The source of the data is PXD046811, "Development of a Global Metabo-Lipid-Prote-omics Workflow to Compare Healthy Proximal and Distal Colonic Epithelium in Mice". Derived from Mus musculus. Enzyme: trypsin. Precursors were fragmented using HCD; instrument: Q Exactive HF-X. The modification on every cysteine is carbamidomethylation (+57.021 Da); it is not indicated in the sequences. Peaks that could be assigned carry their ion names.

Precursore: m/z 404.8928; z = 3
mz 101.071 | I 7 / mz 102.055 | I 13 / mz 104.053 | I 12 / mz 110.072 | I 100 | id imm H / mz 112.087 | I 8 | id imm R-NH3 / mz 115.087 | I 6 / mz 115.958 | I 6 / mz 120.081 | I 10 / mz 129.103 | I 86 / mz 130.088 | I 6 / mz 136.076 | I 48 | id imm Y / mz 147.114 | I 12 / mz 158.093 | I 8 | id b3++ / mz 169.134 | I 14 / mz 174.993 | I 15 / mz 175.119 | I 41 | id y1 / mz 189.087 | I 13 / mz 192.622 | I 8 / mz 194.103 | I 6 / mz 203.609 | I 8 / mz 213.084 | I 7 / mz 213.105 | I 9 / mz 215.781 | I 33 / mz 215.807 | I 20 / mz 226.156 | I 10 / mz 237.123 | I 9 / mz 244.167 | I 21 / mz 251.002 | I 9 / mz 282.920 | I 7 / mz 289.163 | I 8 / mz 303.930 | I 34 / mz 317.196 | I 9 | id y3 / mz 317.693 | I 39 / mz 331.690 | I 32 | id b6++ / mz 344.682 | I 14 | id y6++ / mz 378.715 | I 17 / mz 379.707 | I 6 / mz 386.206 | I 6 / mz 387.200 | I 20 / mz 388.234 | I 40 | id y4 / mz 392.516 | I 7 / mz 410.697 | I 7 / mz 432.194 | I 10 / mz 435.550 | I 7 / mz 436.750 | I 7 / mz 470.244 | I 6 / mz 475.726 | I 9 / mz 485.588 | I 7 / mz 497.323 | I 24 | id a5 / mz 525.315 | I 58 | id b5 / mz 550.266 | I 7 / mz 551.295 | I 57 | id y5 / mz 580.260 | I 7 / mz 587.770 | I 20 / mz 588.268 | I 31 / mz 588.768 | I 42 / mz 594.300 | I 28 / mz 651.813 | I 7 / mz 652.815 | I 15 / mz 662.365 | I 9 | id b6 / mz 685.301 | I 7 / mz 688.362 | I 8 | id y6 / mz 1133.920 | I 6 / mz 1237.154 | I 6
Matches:
1) GRTPLHYAAAR [almost certain, 99%]
Modified residues: none; Elemental formula: C53H85N19O14; Monoisotopic mass: 1211.6523 Da; Bonds covered: 6 of 10; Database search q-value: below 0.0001; Protein match: Serine/threonine-protein phosphatase 6 regulatory ankyrin repeat subunit B (Ankrd44, B2RXR6); Residues: 736-746; Observed mass: 1211.657 Da; Order not shown by the fragments: G1-T3, P4-L5